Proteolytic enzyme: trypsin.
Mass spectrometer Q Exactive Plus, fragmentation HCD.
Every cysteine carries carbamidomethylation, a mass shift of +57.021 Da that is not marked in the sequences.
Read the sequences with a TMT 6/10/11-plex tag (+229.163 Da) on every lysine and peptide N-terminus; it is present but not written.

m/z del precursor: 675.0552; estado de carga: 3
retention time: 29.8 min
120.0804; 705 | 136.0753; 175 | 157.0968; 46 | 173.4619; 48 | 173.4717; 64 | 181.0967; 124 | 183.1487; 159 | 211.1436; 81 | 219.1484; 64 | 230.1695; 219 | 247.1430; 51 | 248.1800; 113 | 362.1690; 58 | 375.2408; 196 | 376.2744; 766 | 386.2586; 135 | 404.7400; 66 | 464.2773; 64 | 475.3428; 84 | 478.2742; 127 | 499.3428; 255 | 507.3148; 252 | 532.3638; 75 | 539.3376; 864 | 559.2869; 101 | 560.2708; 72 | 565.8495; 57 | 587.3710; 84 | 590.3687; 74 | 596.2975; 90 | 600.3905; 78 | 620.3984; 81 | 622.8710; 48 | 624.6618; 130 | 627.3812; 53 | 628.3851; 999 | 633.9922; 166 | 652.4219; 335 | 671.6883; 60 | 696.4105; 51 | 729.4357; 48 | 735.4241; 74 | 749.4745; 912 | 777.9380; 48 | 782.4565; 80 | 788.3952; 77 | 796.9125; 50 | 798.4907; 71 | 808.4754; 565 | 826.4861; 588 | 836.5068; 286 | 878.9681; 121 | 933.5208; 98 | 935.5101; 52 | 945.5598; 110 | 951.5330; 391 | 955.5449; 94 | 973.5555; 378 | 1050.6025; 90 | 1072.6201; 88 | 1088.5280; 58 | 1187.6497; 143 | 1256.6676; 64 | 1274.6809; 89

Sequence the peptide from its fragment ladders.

The precursor at m/z 675.0552, charge 3+, has a neutral mass of 2022.144 Da.

Reading from the C-terminal end, the y series starts at water plus a proton (19.018):
y1 376.2744: +357.2566 = K(+229.16)
y2 539.3376: +163.0632 = Y
y3 652.4219: +113.0843 = L/I
y4 749.4745: +97.0526 = P
y5 836.5068: +87.0323 = S
y6 951.5330: +115.0262 = D
y7 1050.6025: +99.0695 = V
MH+ exceeds the last y ion by 972.55, corresponding to a gap that this step does not resolve

b series, N-terminal residue first, counted from a proton (1.007):
b 386.2586: +385.2513 = a gap that could be R, or G + V, after taking off the terminal +229.16
b 499.3428: +113.0842 = L/I
b 628.3851: +129.0423 = E
b 826.4861: +198.1010 = a gap that could be P + T
b 973.5555: +147.0694 = F
b 1072.6201: +99.0646 = V
b 1187.6497: +115.0296 = D
b 1274.6809: +87.0312 = S

Sequence with mass gaps: {385.2513}LE{198.1010}FVDSPLYK. Each L may be isoleucine.

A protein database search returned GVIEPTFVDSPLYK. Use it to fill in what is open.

[+229.1629]-GV weighs 385.253, for the gap of 385.2513.
PT weighs 198.100, for the gap of 198.1010.
The whole peptide comes to 2022.144 Da, against 2022.144 measured.

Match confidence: 99%
What each peak is: 120.0804: immonium F | 136.0753: immonium Y | 183.1487: int(PL-28) | 211.1436: int(PL) | 219.1484: int(FV-28) | 230.1695: intact tag | 247.1430: int(FV) | 362.1690: int(FVD) | 375.2408: y4(2+) | 376.2744: y1 | 386.2586: b2 | 499.3428: b3 | 539.3376: y2 | 560.2708: int(PTFVD) | 600.3905: a4 | 628.3851: b4 | 652.4219: y3 | 749.4745: y4 | 798.4907: a6 | 808.4754: b6-18 | 826.4861: b6 | 836.5068: y5 | 933.5208: y6-18 | 945.5598: a7 | 951.5330: y6 | 955.5449: b7-18 | 973.5555: b7 | 1050.6025: y7 | 1072.6201: b8 | 1187.6497: b9 | 1256.6676: b10-18 | 1274.6809: b10